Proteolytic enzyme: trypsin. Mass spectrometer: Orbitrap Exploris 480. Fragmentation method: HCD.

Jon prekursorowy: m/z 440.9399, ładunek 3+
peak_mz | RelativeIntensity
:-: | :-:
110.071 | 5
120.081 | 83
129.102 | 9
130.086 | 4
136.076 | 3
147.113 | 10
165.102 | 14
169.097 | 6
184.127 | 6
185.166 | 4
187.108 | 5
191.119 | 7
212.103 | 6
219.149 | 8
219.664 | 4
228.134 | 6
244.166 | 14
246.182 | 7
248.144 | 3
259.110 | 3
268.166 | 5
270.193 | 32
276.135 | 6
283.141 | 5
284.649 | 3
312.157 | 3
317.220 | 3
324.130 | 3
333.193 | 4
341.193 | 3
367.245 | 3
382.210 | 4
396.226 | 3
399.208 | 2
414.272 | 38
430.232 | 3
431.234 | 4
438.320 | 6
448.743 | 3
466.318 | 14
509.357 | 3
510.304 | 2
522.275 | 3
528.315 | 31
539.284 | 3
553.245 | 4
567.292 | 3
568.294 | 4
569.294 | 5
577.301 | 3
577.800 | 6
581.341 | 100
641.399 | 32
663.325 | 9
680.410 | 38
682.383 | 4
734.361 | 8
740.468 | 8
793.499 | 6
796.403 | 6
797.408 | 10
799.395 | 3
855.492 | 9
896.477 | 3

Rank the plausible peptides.
RLPVDVLNPAVK (firm)

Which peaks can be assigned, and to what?
y(1)-H2O = 129.102, y(1)-NH3 = 130.086, y(1) = 147.113, int(PA) = 169.097, b(3)(2+) = 184.127, int(NP) = 212.103, int(LN) = 228.134, y(2) = 246.182, int(PAV) = 268.166, b(2) = 270.193, int(NPA) = 283.141, int(PVD) = 312.157, y(3) = 317.220, b(3) = 367.245, int(NPAV) = 382.210, int(LNPA) = 396.226, y(4) = 414.272, a(4) = 438.320, b(4) = 466.318, y(5) = 528.315, b(5) = 581.341, y(6) = 641.399, b(6) = 680.410, y(7) = 740.468, b(7) = 793.499, y(8) = 855.492

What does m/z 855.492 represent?
The ion at m/z 855.492 is y(8), corresponding to the last 8 residues (DVLNPAVK), charge 1+.

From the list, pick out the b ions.
b2, b3, b4, b5, b6 and b7.

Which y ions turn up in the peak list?
y1, y2, y3, y4, y5, y6, y7 and y8.

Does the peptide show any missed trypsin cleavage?
1, C-terminal to R1.